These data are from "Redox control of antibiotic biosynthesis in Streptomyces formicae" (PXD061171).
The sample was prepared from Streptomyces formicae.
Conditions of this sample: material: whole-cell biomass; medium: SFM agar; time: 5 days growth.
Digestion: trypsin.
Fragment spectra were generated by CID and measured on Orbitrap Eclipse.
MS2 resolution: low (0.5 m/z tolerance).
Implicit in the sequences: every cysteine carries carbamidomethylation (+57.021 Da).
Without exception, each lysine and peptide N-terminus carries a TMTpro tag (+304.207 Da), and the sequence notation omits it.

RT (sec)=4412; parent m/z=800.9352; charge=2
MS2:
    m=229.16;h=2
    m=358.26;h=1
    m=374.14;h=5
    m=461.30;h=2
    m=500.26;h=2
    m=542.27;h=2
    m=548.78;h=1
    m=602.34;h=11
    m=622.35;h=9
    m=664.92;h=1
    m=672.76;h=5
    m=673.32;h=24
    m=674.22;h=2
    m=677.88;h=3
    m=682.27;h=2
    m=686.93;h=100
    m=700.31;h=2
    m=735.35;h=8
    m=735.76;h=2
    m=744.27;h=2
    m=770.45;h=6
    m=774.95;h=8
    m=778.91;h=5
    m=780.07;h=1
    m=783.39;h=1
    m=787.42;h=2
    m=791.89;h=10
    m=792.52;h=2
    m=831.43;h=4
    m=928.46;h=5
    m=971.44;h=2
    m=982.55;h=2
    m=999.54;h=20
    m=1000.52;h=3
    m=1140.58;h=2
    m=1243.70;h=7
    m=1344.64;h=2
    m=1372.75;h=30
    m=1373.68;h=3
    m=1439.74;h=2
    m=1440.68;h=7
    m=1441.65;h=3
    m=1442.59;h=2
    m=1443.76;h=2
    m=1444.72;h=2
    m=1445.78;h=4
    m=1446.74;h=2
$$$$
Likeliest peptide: RPDGTPAPFEPL (prob. 99%)
Elemental formula: C67[13C]7H114N16[15N]2O21; Theoretical neutral mass: 1599.8581 Da; Mass error: -1.4 ppm; Cleavages seen: 6 of 11; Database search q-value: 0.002; Protein: Xylose isomerase-like TIM barrel domain-containing protein (KY5_6940, A0A291QK58); Protein positions: 252-263; Taxon: Streptomyces formicae; Residues whose order the peaks leave open: P2-T5, P6-A7, P8-F9
Explained peaks: 686.93: b10++ | 1372.75: b10 | 673.32: y6 or b3 | 999.54: b7 | 602.34: y5 | 791.89: parent-H2O++ | 622.35: b9++ | 735.35: b11++ | 1243.70: b9 | 770.45: y7 | 831.43: b5 | 1373.68: b10 13C | 1000.52: b7 13C | 461.30: b1 | 229.16: y2 | 982.55: b7-NH3 | 358.26: y3